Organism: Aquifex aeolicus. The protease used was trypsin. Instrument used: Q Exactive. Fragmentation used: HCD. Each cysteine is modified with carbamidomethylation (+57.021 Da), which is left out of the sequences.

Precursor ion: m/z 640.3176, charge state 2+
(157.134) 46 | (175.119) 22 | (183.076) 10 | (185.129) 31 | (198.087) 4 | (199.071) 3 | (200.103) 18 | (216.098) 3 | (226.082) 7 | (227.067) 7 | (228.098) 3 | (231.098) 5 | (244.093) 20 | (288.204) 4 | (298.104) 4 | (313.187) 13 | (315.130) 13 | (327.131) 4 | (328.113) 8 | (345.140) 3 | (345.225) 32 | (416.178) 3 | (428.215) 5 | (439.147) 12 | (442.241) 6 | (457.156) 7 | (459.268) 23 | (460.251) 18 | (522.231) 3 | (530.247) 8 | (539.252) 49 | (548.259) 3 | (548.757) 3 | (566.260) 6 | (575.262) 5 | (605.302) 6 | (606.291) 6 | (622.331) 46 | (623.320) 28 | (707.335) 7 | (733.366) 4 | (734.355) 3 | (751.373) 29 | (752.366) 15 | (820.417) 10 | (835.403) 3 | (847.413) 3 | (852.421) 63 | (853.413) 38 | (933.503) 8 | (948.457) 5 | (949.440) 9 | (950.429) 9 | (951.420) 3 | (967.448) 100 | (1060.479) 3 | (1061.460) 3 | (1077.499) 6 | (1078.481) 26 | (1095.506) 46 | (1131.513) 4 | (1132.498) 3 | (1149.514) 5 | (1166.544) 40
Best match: IAQDTEYNGIR
Conf.: confident
Also possible: nothing close
Mods: none
Formula: C54H86N16O20
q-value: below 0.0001
Species: Aquifex aeolicus
Order taken from the database: none
Annotation:
- 157.134: a2
- 175.119: y1
- 185.129: b2
- 200.103: internal AQ
- 216.098: internal QD-CO
- 231.098: internal TE
- 244.093: internal QD
- 288.204: y2
- 313.187: b3
- 315.130: internal AQD
- 327.131: internal QDT-H2O
- 345.140: internal QDT
- 345.225: y3
- 416.178: internal AQDT
- 428.215: b4
- 442.241: y4-NH3
- 459.268: y4
- 539.252: y9-H2O^2
- 548.259: y9^2
- 548.757: y9^2 M+1
- 575.262: y10-NH3^2
- 605.302: y5-NH3
- 622.331: y5
- 733.366: y6-H2O
- 751.373: y6
- 835.403: y7-NH3
- 852.421: y7
- 949.440: y8-H2O
- 950.429: y8-NH3
- 967.448: y8
- 1077.499: y9-H2O
- 1078.481: y9-NH3
- 1095.506: y9
- 1149.514: y10-NH3
- 1166.544: y10